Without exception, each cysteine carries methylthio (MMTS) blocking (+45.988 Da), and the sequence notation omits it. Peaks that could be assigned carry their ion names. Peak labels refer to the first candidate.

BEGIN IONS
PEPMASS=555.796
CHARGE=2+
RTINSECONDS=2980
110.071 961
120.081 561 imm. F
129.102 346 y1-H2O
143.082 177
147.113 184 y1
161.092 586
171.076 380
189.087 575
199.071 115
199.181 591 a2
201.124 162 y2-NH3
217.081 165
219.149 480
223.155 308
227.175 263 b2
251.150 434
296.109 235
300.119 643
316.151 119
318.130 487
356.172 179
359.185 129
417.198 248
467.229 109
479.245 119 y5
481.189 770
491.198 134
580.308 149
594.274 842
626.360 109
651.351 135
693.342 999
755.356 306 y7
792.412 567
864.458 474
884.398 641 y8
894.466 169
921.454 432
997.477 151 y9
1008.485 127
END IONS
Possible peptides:
- LLEFESSSAK	very likely
Modifications: none
Formula: C49H79N11O18
Calculated mass: 1109.5605 Da
Intensity explained: 23%
Backbone bonds with an ion: 5 of 9
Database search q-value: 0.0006
Observed mass: 1109.577 Da

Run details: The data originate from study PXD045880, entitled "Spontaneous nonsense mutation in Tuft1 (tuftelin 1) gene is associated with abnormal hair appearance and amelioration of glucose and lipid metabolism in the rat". Species sampled: Rattus norvegicus. Conditions of this sample: strain: BXH6 recombinant inbred; material: liver; genotype: wild type. Enzyme used for proteolysis: trypsin. The instrument was Orbitrap Exploris 480, and the fragmentation method was HCD.